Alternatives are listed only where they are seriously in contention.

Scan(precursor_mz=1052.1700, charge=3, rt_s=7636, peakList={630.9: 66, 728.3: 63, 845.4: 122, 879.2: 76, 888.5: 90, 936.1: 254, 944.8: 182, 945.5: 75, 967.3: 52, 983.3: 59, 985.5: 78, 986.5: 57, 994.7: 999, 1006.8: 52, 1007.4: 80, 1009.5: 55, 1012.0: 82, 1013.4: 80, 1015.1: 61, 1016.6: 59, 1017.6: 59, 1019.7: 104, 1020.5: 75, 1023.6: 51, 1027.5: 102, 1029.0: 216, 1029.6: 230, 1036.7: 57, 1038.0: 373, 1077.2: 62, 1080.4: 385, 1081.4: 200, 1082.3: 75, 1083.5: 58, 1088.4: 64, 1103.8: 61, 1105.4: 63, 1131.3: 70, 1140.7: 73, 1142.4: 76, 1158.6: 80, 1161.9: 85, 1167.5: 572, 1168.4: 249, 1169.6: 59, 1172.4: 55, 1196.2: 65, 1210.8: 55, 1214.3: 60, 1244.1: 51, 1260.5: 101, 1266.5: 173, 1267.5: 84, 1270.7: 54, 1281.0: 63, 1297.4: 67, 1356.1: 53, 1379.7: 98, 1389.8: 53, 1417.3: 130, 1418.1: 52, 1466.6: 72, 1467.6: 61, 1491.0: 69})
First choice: (+229.16)-SFLMHTAAGDEGGGQSLVSPGSC(+57.02)LEDFR
Certainty: 90%
Elemental formula: C131[13C]4H209N36[15N]O46S2; Theoretical neutral mass: 3153.4698 Da; Precursor mass error: +5.8 ppm; Matched intensity: 60%; Cleavages seen: 9 of 27; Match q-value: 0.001; Source protein: Collagen alpha-2(IV) chain (COL4A2, P08572); Residues: 1624-1651; Taxon: Homo sapiens; Neutral mass: 3153.488 Da
Assigned peaks:
994.7	b18²⁺
1167.5	y10
1080.4	y9
1038.0	b19²⁺
936.1	b17-H2O²⁺
1168.4	y10+i
1029.0	b19-H2O²⁺
1081.4	y9+i
944.8	b17²⁺
1266.5	y11
1417.3	b26²⁺
845.4	b5
1260.5	b10
1379.7	y12
888.5	b16²⁺
1267.5	y11+i
1158.6	b22²⁺
1466.6	y13
630.9	b10²⁺
1467.6	y13+i

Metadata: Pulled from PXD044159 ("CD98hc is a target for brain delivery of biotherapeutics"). Sample origin: Homo sapiens. Cleaved with trypsin. The fragmentation method was CID, and the measurements were made on Orbitrap Fusion. Fragment tolerance: 0.5 m/z.